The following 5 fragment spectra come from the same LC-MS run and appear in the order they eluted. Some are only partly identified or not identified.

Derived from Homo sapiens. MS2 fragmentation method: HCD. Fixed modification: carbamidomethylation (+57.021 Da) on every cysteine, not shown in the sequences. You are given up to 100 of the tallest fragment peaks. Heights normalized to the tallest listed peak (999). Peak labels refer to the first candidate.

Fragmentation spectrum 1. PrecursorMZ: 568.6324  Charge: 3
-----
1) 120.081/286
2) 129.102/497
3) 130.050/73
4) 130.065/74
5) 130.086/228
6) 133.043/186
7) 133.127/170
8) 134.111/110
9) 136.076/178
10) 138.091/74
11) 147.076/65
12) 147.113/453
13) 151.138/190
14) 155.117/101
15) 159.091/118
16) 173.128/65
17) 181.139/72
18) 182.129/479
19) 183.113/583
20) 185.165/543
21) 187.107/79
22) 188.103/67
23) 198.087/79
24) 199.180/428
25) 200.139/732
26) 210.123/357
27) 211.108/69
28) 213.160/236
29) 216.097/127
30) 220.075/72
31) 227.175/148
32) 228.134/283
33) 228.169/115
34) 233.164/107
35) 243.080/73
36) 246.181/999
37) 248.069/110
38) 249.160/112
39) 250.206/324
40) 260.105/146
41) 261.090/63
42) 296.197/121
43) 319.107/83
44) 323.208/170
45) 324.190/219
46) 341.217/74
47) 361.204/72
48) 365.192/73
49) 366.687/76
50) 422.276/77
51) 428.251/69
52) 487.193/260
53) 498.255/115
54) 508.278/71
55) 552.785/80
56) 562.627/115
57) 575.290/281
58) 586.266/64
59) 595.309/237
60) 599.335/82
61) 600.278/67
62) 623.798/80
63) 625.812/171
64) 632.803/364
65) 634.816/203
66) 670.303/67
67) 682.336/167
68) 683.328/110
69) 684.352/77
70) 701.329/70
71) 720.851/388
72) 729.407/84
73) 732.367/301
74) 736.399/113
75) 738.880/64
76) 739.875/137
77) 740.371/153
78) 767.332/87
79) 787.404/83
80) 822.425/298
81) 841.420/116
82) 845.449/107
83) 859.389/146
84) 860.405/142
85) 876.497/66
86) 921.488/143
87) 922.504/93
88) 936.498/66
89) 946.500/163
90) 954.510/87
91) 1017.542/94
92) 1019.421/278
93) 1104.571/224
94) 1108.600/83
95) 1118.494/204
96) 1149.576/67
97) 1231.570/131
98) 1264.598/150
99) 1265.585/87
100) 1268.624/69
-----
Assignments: y(1) = 147.113, y(2) = 246.181, y(3) = 361.204, y(4) = 508.278, y(5) = 595.309, y(6) = 732.367, y(6)++ = 366.687, y(7) = 845.449, y(8) = 946.500, y(9) = 1017.542, y(10) = 1104.571, y(10)++ = 552.785, y(11) = 1264.598, y(11)++ = 632.803, y(12)++ = 682.336, y(13)++ = 738.880, b(2) = 228.134, b(3) = 341.217, y(1)-H2O = 129.102, y(1)-NH3 = 130.086, y(2)-H2O = 228.169, y(11)-H2O++ = 623.798, b(2)-H2O = 210.123, b(2)-NH3 = 211.108, b(3)-H2O = 323.208, b(3)-NH3 = 324.190, b(4)-H2O = 422.276, b(7)-H2O = 740.371, b(8)-H2O = 841.420, b(9)-H2O = 954.510, b(13)-H2O++ = 720.851, a(2) = 200.139, parent-H2O+++ = 562.627, int. VI-CO = 185.165, int. VI = 213.160, int. CS-CO = 220.075, int. CS = 248.069, int. VC = 260.105, int. CSA = 319.107, int. HSFD = 487.193, Imm-F = 120.081, Imm-C(cam) = 133.043
Assignment: QVIVCSATLHSFDVK
Confidence: 0.99
Modifications: only the fixed ones
Chemical formula: C75H122N20O23S

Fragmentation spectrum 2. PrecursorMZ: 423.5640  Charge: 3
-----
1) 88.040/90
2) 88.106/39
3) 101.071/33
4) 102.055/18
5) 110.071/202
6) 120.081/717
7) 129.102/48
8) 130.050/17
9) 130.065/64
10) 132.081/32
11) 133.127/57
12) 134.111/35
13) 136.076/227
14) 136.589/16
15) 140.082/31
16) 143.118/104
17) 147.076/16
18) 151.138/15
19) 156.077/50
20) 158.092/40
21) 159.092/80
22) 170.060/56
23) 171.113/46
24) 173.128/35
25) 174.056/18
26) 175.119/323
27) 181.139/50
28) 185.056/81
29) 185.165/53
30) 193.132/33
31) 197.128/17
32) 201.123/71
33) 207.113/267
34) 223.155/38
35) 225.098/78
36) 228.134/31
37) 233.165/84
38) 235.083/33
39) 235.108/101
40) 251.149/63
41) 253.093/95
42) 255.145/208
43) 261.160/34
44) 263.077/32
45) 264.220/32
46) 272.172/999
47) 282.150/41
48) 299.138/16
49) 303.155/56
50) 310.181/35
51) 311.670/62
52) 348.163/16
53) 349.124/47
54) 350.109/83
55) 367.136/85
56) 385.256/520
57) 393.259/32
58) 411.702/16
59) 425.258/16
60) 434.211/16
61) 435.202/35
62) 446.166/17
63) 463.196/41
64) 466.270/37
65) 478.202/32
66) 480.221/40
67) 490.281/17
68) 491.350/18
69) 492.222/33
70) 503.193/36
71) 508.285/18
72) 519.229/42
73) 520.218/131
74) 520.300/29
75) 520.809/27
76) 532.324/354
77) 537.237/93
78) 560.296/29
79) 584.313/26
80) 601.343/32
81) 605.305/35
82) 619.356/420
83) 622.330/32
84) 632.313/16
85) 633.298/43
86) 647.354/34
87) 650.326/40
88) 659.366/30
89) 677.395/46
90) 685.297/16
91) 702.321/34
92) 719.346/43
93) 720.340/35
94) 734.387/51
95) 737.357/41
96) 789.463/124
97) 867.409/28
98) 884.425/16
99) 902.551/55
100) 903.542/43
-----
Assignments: y(1) = 175.119, y(2) = 272.172, y(2)++ = 136.589, y(3) = 385.256, y(3)++ = 193.132, y(4) = 532.324, y(5) = 619.356, y(5)++ = 310.181, y(7) = 789.463, y(8) = 902.551, y(9)++ = 520.300, b(3) = 367.136, b(4) = 480.221, b(5) = 537.237, b(6) = 650.326, b(7) = 737.357, b(8) = 884.425, y(1)-NH3 = 158.092, y(2)-NH3 = 255.145, y(5)-H2O = 601.343, b(3)-H2O = 349.124, b(3)-NH3 = 350.109, b(4)-NH3 = 463.196, b(5)-H2O = 519.229, b(5)-NH3 = 520.218, b(6)-H2O = 632.313, b(6)-NH3 = 633.298, b(7)-H2O = 719.346, a(6) = 622.330, int. IG-CO = 143.118, int. IG = 171.113, int. IS-CO = 173.128, int. IS = 201.123, int. SF-CO = 207.113, int. HI-CO = 223.155, int. N(+0.98)H-CO = 225.098, int. FI-CO = 233.165, int. SF = 235.108, int. HI = 251.149, int. N(+0.98)H = 253.093, int. FI = 261.160, Imm-H = 110.071, Imm-F = 120.081
Assignment: NN(+0.98)HIGISFIPR
Confidence: 0.80
Alternative assignments: N(+0.98)NHIGISFIPR, 0.15

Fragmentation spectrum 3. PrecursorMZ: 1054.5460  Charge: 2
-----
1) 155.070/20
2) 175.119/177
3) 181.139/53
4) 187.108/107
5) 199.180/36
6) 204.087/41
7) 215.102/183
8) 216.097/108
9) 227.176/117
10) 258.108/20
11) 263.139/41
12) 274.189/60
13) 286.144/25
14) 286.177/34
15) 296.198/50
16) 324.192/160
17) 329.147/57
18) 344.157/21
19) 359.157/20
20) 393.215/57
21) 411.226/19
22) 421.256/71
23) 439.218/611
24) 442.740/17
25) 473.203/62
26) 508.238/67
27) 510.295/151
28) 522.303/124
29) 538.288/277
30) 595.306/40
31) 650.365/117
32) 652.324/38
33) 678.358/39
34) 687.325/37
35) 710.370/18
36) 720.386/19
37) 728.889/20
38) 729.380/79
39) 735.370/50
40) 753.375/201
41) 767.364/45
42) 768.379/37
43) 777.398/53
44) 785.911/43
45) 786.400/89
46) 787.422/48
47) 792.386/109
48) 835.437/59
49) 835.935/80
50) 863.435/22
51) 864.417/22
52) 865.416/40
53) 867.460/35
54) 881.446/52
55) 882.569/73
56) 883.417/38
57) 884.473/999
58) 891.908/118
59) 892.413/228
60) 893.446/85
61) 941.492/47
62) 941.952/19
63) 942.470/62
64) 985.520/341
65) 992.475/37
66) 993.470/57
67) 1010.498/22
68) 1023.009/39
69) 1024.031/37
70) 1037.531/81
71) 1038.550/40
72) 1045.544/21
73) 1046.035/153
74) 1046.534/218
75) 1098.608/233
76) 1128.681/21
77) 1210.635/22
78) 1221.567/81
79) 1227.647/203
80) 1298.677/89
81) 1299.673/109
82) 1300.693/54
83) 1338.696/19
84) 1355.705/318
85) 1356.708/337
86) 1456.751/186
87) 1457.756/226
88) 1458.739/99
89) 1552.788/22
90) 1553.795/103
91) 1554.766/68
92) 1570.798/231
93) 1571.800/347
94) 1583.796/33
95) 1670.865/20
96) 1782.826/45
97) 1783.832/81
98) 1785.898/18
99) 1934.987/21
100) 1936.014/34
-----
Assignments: y(1) = 175.119, y(2) = 274.189, y(3) = 421.256, y(4) = 522.303, y(5) = 650.365, y(6) = 787.422, y(7) = 884.473, y(8) = 985.520, y(9) = 1098.608, y(10) = 1227.647, y(11) = 1298.677, y(12) = 1355.705, y(12)++ = 678.358, y(13) = 1456.751, y(13)++ = 728.889, y(14) = 1570.798, y(14)++ = 785.911, y(15)++ = 835.437, b(3) = 324.192, b(4) = 439.218, b(5) = 538.288, b(6) = 652.324, b(7) = 753.375, b(9) = 881.446, y(10)-NH3 = 1210.635, y(14)-H2O = 1552.788, b(7)-H2O = 735.370, b(8)-H2O = 792.386, b(9)-H2O = 863.435, b(9)-NH3 = 864.417, b(10)-H2O = 992.475, a(3) = 296.198, a(4) = 411.226, a(5) = 510.295, parent-H2O++ = 1045.544, parent-NH3++ = 1046.035, int. VD-CO = 187.108, int. VD = 215.102, int. NT = 216.097, int. GAE = 258.108, int. DVN = 329.147, int. NTGA = 344.157, int. TGAE = 359.157, y(15)++ isotope = 835.935, parent-NH3++ isotope = 1046.534, y(11) isotope = 1299.673, y(12) isotope = 1356.708, y(13) isotope = 1457.756, y(14) isotope = 1571.800
Assignment: (-17.03)-QLVDVNTGAELTPHQTFVR
Confidence: 0.99
Modifications: cyclisation to pyroglutamate on the N-terminus
Chemical formula: C93H146N26O30

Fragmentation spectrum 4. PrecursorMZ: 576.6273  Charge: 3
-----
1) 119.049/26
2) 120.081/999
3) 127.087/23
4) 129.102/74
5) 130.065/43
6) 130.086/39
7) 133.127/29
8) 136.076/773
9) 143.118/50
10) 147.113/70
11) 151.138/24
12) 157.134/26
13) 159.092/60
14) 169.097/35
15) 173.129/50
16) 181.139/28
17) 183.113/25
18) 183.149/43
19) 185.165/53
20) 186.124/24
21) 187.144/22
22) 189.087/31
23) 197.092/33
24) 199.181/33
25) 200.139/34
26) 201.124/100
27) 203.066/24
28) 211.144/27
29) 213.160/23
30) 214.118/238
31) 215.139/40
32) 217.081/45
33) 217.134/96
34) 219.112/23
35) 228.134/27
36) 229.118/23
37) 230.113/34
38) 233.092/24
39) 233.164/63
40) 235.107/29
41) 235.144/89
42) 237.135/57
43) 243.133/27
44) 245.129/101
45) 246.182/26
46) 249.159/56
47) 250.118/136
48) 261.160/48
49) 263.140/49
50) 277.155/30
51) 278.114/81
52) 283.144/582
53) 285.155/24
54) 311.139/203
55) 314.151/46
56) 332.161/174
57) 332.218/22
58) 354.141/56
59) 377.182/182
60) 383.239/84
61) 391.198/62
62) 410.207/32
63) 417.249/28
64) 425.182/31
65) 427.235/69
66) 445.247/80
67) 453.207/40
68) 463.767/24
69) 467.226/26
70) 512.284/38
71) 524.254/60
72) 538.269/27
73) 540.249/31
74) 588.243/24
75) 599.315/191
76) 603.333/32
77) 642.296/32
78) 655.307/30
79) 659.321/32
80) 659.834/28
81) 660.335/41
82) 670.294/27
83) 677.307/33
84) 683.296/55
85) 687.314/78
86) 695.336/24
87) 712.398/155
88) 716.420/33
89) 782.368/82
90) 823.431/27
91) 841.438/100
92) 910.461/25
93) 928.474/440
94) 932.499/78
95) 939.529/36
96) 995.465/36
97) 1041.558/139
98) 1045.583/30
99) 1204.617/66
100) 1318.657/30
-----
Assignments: y(1) = 147.113, y(2) = 246.182, y(3) = 383.239, y(4) = 512.284, y(5) = 599.315, y(6) = 712.398, y(7) = 841.438, y(8) = 928.474, y(9) = 1041.558, y(10) = 1204.617, y(11) = 1318.657, y(11)++ = 659.834, b(2) = 311.139, b(3) = 410.207, b(4) = 524.254, b(5) = 687.314, y(1)-H2O = 129.102, y(1)-NH3 = 130.086, y(7)-H2O = 823.431, y(8)-H2O = 910.461, b(5)-NH3 = 670.294, a(2) = 283.144, a(5) = 659.321, int. LS-CO = 173.129, int. LS-H2O = 183.113, int. VN-CO = 186.124, int. SE-CO = 189.087, int. LS = 201.124, int. VN = 214.118, int. EL-CO = 215.139, int. SE = 217.081, int. YV-CO = 235.144, int. HV = 237.135, int. EL = 243.133, int. YL-CO = 249.159, int. NY-CO = 250.118, int. YV = 263.140, int. YL = 277.155, int. NY = 278.114, int. SEH = 354.141, int. YVN = 377.182, int. NYL = 391.198, int. SEHV = 453.207, int. LSEH = 467.226, Imm-F = 120.081, Imm-Y = 136.076, y(11)++ isotope = 660.335
Assignment: FYVNYLSELSEHVK
Confidence: 0.99
Modifications: none
Chemical formula: C81H118N18O24

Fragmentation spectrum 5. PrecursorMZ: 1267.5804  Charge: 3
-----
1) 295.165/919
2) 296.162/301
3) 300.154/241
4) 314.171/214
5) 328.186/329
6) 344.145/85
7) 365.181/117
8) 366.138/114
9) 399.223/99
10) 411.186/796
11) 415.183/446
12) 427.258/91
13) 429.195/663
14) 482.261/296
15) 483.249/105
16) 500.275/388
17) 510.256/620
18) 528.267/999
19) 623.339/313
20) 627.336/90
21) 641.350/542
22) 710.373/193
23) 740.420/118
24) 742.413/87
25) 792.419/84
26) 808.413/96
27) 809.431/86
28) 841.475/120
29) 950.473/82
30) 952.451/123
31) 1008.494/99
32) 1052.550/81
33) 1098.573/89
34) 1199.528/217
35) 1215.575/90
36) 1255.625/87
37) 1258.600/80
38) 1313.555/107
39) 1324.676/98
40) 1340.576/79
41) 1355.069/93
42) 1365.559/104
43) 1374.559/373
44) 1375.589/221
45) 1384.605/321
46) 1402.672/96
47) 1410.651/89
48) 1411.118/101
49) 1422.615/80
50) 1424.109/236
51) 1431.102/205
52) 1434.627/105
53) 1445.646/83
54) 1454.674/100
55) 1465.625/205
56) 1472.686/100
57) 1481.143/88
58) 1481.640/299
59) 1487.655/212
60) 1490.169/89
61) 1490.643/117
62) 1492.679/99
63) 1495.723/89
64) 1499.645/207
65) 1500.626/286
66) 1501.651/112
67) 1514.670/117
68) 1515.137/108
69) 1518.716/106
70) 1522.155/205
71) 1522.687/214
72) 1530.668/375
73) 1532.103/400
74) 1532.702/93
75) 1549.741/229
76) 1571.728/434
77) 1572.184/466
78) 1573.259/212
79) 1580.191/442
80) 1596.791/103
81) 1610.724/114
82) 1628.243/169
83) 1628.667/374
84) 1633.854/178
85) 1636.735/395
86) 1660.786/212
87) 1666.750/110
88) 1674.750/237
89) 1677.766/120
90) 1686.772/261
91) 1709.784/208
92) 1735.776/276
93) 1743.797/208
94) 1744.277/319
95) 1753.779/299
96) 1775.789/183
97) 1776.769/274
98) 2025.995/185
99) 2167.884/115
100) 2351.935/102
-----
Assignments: y(2) = 295.165, y(8) = 952.451, y(10) = 1199.528, y(11) = 1313.555, y(12) = 1384.605, y(13) = 1499.645, y(14) = 1628.667, y(19) = 2167.884, y(24)++ = 1374.559, y(25)++ = 1431.102, y(26)++ = 1487.655, y(30)++ = 1686.772, y(31)++ = 1744.277, b(3) = 314.171, b(4) = 429.195, b(5) = 528.267, b(6) = 641.350, b(7) = 740.420, b(15) = 1633.854, b(19) = 2025.995, b(29)++ = 1610.724, b(30)++ = 1674.750, b(32)++ = 1753.779, y(13)-H2O = 1481.640, y(24)-H2O++ = 1365.559, y(27)-H2O++ = 1522.155, y(28)-NH3++ = 1572.184, y(29)-H2O++ = 1628.243, y(30)-H2O++ = 1677.766, y(31)-NH3++ = 1735.776, b(3)-H2O = 296.162, b(4)-H2O = 411.186, b(5)-H2O = 510.256, b(6)-H2O = 623.339, b(8)-H2O = 809.431, b(15)-H2O++ = 808.413, b(31)-NH3++ = 1709.784, a(5) = 500.275, int. LDV = 328.186, int. ALDV = 399.223, int. DVIV = 427.258
Assignment: EALDVIVSLLEEHGQGGN(+0.98)YFEDANSCHSFQSAYL
Confidence: 0.85
Modifications: deamidation on N18
Chemical formula: C166H242N42O59S